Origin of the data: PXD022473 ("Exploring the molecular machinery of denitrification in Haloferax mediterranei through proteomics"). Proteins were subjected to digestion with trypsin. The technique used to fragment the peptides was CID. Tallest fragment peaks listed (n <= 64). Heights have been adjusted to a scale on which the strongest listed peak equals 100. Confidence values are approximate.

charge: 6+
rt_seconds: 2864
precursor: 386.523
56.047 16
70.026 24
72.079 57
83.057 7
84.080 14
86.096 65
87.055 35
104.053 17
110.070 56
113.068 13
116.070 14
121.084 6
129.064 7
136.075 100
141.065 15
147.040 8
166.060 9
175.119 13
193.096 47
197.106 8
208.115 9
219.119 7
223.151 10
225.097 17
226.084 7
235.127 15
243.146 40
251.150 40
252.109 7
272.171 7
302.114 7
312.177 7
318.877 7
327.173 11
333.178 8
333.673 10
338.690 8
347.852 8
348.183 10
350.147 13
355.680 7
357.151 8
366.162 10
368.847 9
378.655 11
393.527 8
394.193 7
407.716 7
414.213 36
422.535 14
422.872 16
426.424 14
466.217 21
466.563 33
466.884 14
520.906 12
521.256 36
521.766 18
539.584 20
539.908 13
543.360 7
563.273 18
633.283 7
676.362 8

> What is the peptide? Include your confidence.
LHYVNAGYMSHPMHIHNHR
Match confidence: confident, 99%

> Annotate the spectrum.
136.075 [Y immonium]; 86.096 [L/I immonium]; 72.079 [V immonium]; 110.070 [H immonium]; 251.150 [b2+]; 521.256 [y8++]; 414.213 [b3+]; 87.055 [N immonium]; 466.217 [y11+++]; 539.584 [y13+++]; 563.273 [y4+]; 104.053 [M immonium]; 225.097 [internal SH]; 422.872 [y10+++ M+1]; 422.535 [y10+++]; 175.119 [y1+]; 366.162 [internal HPM]; 223.151 [a2+]; 676.362 [y5+]; 393.527 [y9+++]; 338.690 [y5++]; 129.064 [internal AG]; 312.177 [y2+]; 252.109 [internal HN]